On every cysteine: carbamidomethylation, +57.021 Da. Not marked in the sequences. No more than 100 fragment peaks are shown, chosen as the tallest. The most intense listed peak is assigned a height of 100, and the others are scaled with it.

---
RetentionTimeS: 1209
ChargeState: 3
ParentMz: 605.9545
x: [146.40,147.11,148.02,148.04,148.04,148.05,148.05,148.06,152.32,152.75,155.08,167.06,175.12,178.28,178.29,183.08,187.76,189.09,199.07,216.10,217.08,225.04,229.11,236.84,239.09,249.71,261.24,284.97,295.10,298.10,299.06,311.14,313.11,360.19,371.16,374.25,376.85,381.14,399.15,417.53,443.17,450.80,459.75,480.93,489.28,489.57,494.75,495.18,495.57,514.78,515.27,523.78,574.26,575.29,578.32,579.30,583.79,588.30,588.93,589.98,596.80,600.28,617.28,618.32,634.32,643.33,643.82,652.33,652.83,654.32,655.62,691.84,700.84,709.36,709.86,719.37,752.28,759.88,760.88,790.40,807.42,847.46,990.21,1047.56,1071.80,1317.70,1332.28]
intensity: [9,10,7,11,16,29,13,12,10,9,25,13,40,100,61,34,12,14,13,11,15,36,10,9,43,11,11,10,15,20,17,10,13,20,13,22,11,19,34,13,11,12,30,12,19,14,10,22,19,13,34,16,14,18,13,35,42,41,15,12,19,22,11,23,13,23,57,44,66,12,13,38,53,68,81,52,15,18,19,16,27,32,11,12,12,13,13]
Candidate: (pyro)-QADTNQEQAKTEDAKR - 99%
Modifications: cyclisation to pyroglutamate on the N-terminus
Chemical formula: C72H118N24O31
Error: +1.2 ppm
Bonds covered: 13 of 15
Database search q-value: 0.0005
Source protein: Sec-independent protein translocase protein TatA (tatA, P69430)
Protein positions: 68-83
Measured neutral mass: 1814.842 Da
Peaks accounted for:
  155.08 a2
  175.12 y1
  183.08 b2
  189.09 internal-DT-CO
  199.07 internal-DT-H2O
  216.10 internal-TN
  217.08 internal-DT
  298.10 b3
  360.19 y6++
  371.16 a4
  374.25 y3
  381.14 b4-H2O
  399.15 b4
  459.75 y8++
  489.28 y4
  495.18 b5-H2O
  514.78 y9-H2O++
  515.27 y9-NH3++
  523.78 y9++
  579.30 y10-H2O++
  588.30 y10++
  600.28 precursor-NH3+++
  618.32 y5
  643.33 y11-H2O++
  643.82 y11-NH3++
  652.33 y11++
  652.83 y11++ isotope
  700.84 y12-NH3++
  709.36 y12++
  709.86 y12++ isotope
  719.37 y6
  752.28 b7-H2O
  759.88 y13++
  847.46 y7

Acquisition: Origin (species): Escherichia coli. Conditions of this sample: run type: fraction series; strain: K12; material: affinity pull-down eluate from cell lysate; genotype: SPA-tagged rpoB; treatment: anti-FLAG pull-down, bait RpoB; extract: sulfo-SDA crosslinked tryptic peptides, peptide size exclusion fraction; fraction: SEC fraction 11. The peptides come from proteins digested with trypsin. Run on Orbitrap Fusion Lumos.